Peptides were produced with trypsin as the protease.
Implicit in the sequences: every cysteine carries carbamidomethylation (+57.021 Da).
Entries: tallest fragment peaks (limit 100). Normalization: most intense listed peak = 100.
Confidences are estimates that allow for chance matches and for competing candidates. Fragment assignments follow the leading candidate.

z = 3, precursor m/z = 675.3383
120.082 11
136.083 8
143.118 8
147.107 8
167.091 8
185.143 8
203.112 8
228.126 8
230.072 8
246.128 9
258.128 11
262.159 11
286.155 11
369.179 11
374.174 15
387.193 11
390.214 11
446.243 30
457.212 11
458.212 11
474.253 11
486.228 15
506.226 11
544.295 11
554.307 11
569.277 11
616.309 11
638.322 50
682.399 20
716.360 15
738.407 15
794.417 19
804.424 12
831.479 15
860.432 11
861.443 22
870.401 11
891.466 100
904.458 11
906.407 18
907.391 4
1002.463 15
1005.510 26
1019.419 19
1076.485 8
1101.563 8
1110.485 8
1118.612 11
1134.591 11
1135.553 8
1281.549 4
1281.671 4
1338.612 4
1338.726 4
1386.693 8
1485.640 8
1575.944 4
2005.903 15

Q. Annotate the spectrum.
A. 120.082 is F immonium, 246.128 is y4^2+, 262.159 is y2, 369.179 is b4-H2O, 387.193 is b4, 390.214 is y3, 446.243 is y8^2+, 638.322 is y5, 794.417 is y7, 861.443 is y16-NH3^2+, 891.466 is y8, 906.407 is b9, 1005.510 is y9, 1101.563 is y10-NH3, 1118.612 is y10, 1281.671 is y11, 1338.726 is y12, 1386.693 is b14

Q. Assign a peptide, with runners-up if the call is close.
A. DGLTGELGYLNPGVFTQSR
Match confidence: 99%

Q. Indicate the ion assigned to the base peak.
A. The peak at m/z 891.466 is the ion y8, which here means the last 8 residues (PGVFTQSR), charge 1+.